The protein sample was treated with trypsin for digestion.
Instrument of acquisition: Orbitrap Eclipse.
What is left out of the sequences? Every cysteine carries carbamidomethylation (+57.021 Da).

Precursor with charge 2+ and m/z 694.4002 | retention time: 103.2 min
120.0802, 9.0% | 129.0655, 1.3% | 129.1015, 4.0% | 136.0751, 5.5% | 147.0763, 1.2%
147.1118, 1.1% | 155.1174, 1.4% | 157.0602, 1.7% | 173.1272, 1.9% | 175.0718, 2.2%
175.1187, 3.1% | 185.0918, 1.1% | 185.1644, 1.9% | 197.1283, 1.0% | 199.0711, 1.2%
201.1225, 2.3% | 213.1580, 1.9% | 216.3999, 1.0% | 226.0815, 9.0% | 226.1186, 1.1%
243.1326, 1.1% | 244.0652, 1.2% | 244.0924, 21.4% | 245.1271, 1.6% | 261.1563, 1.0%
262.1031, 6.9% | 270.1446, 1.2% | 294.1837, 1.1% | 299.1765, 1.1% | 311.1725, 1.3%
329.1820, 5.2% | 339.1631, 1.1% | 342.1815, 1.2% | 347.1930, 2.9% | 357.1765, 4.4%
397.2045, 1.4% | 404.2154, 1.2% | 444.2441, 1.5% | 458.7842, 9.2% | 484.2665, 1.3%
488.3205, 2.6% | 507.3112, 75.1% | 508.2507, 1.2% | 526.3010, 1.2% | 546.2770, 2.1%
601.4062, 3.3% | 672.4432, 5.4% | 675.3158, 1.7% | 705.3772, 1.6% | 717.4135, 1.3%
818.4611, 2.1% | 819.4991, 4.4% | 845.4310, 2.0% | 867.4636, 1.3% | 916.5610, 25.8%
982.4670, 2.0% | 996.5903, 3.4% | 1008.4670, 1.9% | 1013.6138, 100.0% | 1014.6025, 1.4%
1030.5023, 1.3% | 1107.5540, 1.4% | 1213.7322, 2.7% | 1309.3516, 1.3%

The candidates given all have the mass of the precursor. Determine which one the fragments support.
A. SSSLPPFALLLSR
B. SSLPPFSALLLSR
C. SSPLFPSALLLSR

Answer A: SSSLPPFALLLSR. Per candidate, the matched b and y ions number 11 for A, 6 for B and 6 for C.

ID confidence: 99%
Annotated peaks: 120.0802 F immonium; 147.0763 a2; 157.0602 b2-H2O; 173.1272 internal SL-CO; 175.0718 b2; 175.1187 y1; 201.1225 internal SL; 244.0924 b3-H2O; 245.1271 y2-NH3; 262.1031 b3; 342.1815 internal PPF; 357.1765 b4-H2O; 458.7842 y8++; 488.3205 y4; 507.3112 y9++; 526.3010 internal PPFAL; 601.4062 y5; 672.4432 y6; 916.5610 y8; 996.5903 y9-NH3; 1013.6138 y9; 1213.7322 y11